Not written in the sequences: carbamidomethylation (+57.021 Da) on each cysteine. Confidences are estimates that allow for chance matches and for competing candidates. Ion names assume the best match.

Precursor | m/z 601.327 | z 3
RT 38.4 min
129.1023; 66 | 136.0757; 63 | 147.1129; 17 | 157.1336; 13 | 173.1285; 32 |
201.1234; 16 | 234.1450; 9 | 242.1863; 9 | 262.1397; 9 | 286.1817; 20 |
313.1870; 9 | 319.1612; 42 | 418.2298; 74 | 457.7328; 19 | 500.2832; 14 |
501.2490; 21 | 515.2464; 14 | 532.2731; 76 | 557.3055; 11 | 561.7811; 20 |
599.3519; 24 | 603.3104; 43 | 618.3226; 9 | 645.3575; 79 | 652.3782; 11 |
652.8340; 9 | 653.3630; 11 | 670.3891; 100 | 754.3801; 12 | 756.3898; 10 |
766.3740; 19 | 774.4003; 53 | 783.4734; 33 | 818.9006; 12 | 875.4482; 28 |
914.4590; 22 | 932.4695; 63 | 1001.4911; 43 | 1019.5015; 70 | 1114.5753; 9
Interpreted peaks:
* 147.1129 = y1
* 262.1397 = y2
* 319.1612 = y3
* 418.2298 = y4
* 532.2731 = y5
* 645.3575 = y6
* 774.4003 = y7
* 875.4482 = y8
* 932.4695 = y9
* 1019.5015 = y10
* 242.1863 = b2
* 500.2832 = b5
* 599.3519 = b6
* 670.3891 = b7
* 783.4734 = b8
* 129.1023 = y1-H2O
* 515.2464 = y5-NH3
* 756.3898 = y7-H2O
* 914.4590 = y9-H2O
* 457.7328 = y9-H2O^2
* 1001.4911 = y10-H2O
* 501.2490 = y10-H2O^2
* 1114.5753 = y11-H2O
* 652.3782 = b7-H2O
* 653.3630 = b7-NH3
* 173.1285 = int LS-CO
* 201.1234 = int LS
Suggested sequence: LKGNSVALSGTEINVGDK
How sure: 0.99
Modified residues: none; Cleavages seen: 14 of 17; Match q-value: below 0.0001; Protein match: Thiol peroxidase (tpx, A0AA86E3E9); Position in protein: 6-23; Species: Sulfurospirillum multivorans; Measured neutral mass: 1800.959 Da; Stretches of unproven order: L1-K2, G3-S5

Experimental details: The study covers Sulfurospirillum multivorans and Sulfurospirillum cavolei NBRC 109482. Experimental condition: material: cells; extract: crude extract, short SDS gel cleanup. Cleavage enzyme: trypsin. Data were collected with HCD fragmentation on Orbitrap Fusion.